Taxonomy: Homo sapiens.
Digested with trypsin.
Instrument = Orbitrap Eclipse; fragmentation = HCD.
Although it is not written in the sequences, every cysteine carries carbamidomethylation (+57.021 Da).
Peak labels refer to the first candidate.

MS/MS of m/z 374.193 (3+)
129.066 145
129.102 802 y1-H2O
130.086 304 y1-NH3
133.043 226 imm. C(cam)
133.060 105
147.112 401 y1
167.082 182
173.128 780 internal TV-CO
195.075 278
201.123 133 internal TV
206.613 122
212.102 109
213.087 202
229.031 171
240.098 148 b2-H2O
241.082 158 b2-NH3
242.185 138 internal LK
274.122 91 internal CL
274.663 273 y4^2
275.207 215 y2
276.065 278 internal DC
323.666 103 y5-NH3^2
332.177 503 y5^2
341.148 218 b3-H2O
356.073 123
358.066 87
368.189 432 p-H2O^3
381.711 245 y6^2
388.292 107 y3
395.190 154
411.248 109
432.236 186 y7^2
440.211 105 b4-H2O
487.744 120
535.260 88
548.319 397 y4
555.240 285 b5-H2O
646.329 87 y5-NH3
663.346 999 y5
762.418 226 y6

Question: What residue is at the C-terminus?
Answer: Lysine (K)

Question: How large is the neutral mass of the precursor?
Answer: 1119.557 Da, i.e. (m/z − 1.00728) × 3.

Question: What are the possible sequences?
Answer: QETVDCLKK, probability 0.99

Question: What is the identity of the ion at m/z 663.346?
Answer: m/z 663.346 is assigned as y5, that is, the last 5 residues (DCLKK), charge 1+.

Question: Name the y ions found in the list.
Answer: y1, y2, y3, y4, y5, y6 and y7.

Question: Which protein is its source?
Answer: Calcium/calmodulin-dependent protein kinase type II subunit delta (CAMK2D, Q13557), residues 285 to 293; number of other genes with the same peptide: 1.

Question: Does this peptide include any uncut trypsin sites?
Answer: The missed-cleavage count is 1, with no cut after K8.